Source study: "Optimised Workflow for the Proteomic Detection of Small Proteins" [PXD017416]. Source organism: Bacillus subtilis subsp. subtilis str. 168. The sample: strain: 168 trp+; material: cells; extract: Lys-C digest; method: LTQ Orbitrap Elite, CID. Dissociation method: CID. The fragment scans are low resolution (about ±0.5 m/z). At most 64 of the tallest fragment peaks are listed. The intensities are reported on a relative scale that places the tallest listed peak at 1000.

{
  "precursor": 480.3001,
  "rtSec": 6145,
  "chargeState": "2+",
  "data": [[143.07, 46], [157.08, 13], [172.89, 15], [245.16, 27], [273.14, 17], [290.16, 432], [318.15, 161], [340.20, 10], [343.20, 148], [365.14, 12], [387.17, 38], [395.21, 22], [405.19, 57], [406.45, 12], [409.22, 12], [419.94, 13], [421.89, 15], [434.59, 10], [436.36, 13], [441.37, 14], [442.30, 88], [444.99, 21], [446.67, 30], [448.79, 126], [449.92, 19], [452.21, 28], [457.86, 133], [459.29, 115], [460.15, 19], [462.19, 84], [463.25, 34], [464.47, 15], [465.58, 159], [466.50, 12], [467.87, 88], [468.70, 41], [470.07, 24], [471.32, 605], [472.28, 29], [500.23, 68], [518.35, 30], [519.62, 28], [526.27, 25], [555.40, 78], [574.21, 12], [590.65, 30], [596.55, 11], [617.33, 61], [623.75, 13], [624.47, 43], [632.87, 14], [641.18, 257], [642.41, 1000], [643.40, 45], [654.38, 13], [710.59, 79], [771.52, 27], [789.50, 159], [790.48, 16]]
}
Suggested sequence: (+57.02)-LFSIVPVK 80%; or none of these 20%
Observed mass: 958.586 Da
What each peak is:
ion	m/z
y3+	343.20
y4+	442.30
y5+	555.40
y6+	642.41
y7+	789.50
y7++	395.21
b2+	318.15
b3+	405.19
b4+	518.35
b5+	617.33
y6-H2O+	624.47
y7-H2O+	771.52
b3-H2O+	387.17
b4-H2O+	500.23
a1+	143.07
a2+	290.16
p-H2O++	471.32
y6+ M+1	643.40
y7+ M+1	790.48